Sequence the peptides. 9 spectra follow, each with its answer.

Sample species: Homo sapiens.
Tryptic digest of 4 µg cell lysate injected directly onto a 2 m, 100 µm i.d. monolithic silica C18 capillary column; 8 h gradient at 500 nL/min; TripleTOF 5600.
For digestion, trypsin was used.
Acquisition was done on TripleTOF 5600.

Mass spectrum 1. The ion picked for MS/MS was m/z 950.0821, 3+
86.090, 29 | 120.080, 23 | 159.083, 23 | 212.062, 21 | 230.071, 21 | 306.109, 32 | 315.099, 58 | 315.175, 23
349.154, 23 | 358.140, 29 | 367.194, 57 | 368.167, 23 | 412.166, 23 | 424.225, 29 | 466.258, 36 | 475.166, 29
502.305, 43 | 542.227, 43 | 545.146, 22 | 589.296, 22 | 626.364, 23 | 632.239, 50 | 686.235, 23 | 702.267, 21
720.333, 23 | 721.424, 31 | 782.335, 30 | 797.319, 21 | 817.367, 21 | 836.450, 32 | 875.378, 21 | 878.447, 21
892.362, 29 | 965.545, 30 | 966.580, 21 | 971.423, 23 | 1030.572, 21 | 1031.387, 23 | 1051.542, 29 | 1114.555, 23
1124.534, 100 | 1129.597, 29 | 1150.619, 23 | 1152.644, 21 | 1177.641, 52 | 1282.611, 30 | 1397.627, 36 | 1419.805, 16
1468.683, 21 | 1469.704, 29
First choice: MAGWNAYIDNLMADGTC[Carbamidomethyl]QDAAIVGYK
Probability correct: 90%
Peak assignments: {"y3": 367.194, "y4": 466.258, "y7": 721.424, "y8": 836.450, "y10": 1124.534, "y12": 1282.611, "y13": 1397.627, "y14": 1468.683, "y18 2+": 971.423, "b5-H2O": 542.227}

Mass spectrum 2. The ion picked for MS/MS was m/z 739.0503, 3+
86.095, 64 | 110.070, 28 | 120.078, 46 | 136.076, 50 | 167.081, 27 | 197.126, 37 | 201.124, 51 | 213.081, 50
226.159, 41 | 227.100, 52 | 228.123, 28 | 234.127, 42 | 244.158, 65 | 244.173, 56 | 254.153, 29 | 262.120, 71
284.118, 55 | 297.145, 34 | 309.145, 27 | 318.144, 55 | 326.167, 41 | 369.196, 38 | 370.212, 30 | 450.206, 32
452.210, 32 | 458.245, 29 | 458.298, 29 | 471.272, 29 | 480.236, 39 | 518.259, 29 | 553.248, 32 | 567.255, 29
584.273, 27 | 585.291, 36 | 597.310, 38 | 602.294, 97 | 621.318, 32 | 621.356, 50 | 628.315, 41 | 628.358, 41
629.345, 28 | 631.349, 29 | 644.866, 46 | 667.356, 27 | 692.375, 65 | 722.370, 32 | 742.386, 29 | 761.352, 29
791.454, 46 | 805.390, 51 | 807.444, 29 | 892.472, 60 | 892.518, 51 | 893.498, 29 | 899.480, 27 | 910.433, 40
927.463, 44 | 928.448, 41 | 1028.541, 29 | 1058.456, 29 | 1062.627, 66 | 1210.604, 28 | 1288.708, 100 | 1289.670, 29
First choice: NFSGPVPDLPEGITVAYTIPK
Probability correct: 90%
Peak assignments: {"y4": 458.298, "y5": 621.356, "y7": 791.454, "y8": 892.518, "y10": 1062.627, "y12": 1288.708, "y12 2+": 644.866, "y15 2+": 807.444, "b2": 262.120, "b6": 602.294, "b9": 927.463, "b6-H2O": 584.273, "b9-NH3": 910.433, "a2": 234.127, "int GPV": 254.153, "immonium L/I": 86.095, "immonium F": 120.078, "immonium Y": 136.076}

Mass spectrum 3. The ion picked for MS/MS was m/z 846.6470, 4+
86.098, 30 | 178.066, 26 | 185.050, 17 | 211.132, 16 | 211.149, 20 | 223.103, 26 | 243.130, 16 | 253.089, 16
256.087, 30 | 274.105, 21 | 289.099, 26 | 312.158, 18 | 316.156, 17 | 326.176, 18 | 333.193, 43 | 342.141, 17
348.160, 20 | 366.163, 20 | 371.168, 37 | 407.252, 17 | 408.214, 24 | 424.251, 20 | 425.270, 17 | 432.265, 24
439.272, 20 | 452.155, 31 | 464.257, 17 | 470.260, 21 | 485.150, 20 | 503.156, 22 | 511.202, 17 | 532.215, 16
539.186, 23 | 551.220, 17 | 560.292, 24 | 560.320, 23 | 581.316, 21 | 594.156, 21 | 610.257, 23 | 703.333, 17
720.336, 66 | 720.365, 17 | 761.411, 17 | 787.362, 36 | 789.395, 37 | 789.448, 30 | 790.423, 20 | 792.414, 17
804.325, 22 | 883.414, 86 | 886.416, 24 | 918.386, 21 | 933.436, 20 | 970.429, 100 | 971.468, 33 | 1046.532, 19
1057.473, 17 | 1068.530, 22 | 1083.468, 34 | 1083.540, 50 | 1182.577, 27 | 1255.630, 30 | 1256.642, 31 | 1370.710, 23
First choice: DSAC[Carbamidomethyl]C[Carbamidomethyl]PLLEQPNIVHDLPAAVLSYC[Carbamidomethyl]QVWK
Probability correct: 90%
Peak assignments: {"y2": 333.193, "y3": 432.265, "y4": 560.320, "y5": 720.336, "y6": 883.414, "y7": 970.429, "y8": 1083.540, "y9": 1182.577, "b3": 274.105, "b5": 594.156, "y5-NH3": 703.333, "b19-NH3 2+": 1057.473, "immonium L/I": 86.098}

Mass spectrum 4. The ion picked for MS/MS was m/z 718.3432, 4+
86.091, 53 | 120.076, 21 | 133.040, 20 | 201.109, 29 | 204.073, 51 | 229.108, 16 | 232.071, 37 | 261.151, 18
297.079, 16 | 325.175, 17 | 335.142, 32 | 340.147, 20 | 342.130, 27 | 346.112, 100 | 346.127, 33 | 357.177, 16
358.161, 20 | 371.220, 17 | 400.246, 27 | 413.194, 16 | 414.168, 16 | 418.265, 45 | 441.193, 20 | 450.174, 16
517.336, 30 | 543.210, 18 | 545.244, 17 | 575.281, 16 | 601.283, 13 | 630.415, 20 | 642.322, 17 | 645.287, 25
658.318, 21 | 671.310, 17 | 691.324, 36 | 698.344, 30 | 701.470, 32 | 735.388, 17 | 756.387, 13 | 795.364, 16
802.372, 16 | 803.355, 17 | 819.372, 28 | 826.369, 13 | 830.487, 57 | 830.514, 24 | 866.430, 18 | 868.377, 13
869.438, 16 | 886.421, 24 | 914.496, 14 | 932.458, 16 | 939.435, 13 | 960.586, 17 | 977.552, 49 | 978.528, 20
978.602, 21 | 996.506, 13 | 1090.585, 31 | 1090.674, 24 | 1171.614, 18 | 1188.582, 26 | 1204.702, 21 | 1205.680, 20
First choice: GMENLLEVQVPEDVEQQLQQLDC[Carbamidomethyl]R
Probability correct: 90%
Peak assignments: {"y2": 335.142, "y3": 450.174, "y5": 691.324, "y6": 819.372, "y7": 932.458, "y9": 1188.582, "b5": 545.244, "b6": 658.318, "b8": 886.421}

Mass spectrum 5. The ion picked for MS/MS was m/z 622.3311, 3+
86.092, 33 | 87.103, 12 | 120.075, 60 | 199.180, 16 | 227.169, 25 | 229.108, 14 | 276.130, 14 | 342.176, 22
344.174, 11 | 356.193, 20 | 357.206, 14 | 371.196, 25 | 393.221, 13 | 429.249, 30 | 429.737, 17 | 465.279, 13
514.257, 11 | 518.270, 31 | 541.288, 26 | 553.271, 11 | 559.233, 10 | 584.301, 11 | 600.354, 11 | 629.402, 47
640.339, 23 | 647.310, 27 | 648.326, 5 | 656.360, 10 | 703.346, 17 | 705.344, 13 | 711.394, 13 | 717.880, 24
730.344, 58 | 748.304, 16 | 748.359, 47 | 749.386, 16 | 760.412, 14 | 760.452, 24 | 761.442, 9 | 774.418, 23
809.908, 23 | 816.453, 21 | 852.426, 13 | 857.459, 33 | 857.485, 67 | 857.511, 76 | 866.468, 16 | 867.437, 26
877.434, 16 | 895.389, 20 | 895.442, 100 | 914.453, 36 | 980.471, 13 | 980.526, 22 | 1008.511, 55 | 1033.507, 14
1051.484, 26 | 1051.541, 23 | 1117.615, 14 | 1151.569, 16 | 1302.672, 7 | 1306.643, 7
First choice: RVDFETFLPMLQAVAK
Probability correct: 90%
Peak assignments: {"y6": 629.402, "y7": 760.452, "y8": 857.485, "y8 2+": 429.249, "b4": 518.270, "b5": 647.310, "b6": 748.359, "b7": 895.442, "b8": 1008.511, "b6-H2O": 730.344, "b7-H2O": 877.434, "a7": 867.437}

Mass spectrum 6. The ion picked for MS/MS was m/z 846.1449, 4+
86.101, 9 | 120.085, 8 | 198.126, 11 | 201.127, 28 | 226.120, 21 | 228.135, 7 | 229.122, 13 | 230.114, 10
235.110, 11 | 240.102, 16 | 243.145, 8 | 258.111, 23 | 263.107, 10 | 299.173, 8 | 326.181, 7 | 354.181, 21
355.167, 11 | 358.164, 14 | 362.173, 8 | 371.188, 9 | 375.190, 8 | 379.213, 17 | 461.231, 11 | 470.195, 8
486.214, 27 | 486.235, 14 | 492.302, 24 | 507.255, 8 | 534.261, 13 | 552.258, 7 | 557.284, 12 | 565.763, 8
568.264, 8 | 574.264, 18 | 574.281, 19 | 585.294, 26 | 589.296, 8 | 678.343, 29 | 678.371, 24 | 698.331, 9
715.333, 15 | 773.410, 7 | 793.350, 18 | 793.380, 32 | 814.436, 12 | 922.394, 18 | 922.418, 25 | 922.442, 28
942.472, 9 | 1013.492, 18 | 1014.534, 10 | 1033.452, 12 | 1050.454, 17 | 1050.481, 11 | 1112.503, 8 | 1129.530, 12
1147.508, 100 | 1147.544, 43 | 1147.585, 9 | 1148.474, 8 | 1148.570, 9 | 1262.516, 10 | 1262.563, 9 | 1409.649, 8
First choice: DIEQVPQQPTYVQALFDFDPQEDGELGFR
Probability correct: 90%
Peak assignments: {"y3": 379.213, "y4": 492.302, "y6": 678.371, "y7": 793.380, "y8": 922.418, "y9": 1050.481, "y10": 1147.544, "y10 2+": 574.264, "y11": 1262.563, "y12": 1409.649, "b2": 229.122, "b3": 358.164, "b4": 486.214, "b5": 585.294, "y9-NH3": 1033.452, "y10-H2O": 1129.530, "y10-NH3 2+": 565.763, "b5-NH3": 568.264, "a2": 201.127, "int VQA": 299.173, "int PQQ": 354.181, "int PTY": 362.173}

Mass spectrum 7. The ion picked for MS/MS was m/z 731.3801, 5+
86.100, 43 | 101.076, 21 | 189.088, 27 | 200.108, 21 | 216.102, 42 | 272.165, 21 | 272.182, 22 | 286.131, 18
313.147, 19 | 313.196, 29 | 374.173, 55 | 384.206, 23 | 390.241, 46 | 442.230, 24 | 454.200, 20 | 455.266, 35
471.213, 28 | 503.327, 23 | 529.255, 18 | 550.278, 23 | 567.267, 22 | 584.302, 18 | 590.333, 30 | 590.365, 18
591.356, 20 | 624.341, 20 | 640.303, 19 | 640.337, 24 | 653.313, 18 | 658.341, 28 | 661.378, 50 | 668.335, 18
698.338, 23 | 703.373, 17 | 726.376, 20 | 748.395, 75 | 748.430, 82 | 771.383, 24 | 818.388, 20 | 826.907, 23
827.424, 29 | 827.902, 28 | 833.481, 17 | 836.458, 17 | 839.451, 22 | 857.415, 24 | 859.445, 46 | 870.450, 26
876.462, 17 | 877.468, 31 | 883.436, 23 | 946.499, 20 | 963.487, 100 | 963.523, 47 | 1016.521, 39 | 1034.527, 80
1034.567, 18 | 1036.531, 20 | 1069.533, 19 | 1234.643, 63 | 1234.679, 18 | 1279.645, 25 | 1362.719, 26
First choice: TSANPLSTLSSHLSQQLAAAAGLAQSLASQSASISGVK
Probability correct: 90%
Peak assignments: {"y4": 390.241, "y5": 503.327, "y6": 590.365, "y7": 661.378, "y8": 748.430, "y9": 876.462, "y10": 963.523, "y11": 1034.567, "y13": 1234.679, "y14": 1362.719, "b2": 189.088, "b4": 374.173, "b5": 471.213, "b6": 584.302, "b16 2+": 826.907, "y9-NH3": 859.445, "y10-NH3": 946.499, "y11-H2O": 1016.521, "b5-NH3": 454.200, "b6-NH3": 567.267, "b7-H2O": 653.313, "b16-NH3 2+": 818.388, "int SLA": 272.165, "immonium L/I": 86.100}

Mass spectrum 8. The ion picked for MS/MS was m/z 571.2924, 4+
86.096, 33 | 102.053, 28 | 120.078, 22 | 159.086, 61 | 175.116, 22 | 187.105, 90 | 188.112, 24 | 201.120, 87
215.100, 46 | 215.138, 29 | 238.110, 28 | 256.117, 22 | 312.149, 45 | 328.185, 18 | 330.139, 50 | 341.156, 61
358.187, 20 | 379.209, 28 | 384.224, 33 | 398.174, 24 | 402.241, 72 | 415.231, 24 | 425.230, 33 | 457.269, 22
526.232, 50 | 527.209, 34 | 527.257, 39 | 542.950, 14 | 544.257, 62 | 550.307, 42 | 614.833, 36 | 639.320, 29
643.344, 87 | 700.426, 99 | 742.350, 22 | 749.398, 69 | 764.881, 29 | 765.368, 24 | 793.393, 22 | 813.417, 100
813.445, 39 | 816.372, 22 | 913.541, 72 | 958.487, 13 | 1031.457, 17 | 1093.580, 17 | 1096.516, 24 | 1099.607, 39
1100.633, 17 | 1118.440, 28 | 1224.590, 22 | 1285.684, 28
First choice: DVDLTLPGWGEWGGVGLKPSAK
Probability correct: 90%
Peak assignments: {"y6 3+": 215.138, "y7": 700.426, "y10": 913.541, "y10 2+": 457.269, "y11": 1099.607, "y11 2+": 550.307, "y12 2+": 614.833, "y13": 1285.684, "y13 2+": 643.344, "y15 2+": 764.881, "y16 2+": 813.417, "b2": 215.100, "b5": 544.257, "y2-NH3": 201.120, "y4-H2O": 384.224, "b6-H2O": 639.320, "b8-H2O": 793.393, "a2": 187.105, "int VDL": 328.185, "int PGW": 341.156, "immonium L/I": 86.096, "immonium E": 102.053}

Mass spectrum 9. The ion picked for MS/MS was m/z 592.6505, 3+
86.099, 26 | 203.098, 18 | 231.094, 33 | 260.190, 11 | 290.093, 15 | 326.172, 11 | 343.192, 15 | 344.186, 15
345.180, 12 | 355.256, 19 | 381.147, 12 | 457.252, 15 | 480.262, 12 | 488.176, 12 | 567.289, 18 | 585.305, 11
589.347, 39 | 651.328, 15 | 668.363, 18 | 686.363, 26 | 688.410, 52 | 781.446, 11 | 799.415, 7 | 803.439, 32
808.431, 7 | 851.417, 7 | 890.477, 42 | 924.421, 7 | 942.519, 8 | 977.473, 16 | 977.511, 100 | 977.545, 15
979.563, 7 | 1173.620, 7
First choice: TELLQTLSSDVSELLK
Probability correct: 90%
Peak assignments: {"y2": 260.190, "y5": 589.347, "y6": 688.410, "y7": 803.439, "y8": 890.477, "y9": 977.511, "b2": 231.094, "b4": 457.252, "b6": 686.363, "y11-H2O": 1173.620, "b3-H2O": 326.172, "b6-H2O": 668.363, "b7-H2O": 781.446, "a2": 203.098, "int SSD": 290.093, "int LQT": 343.192}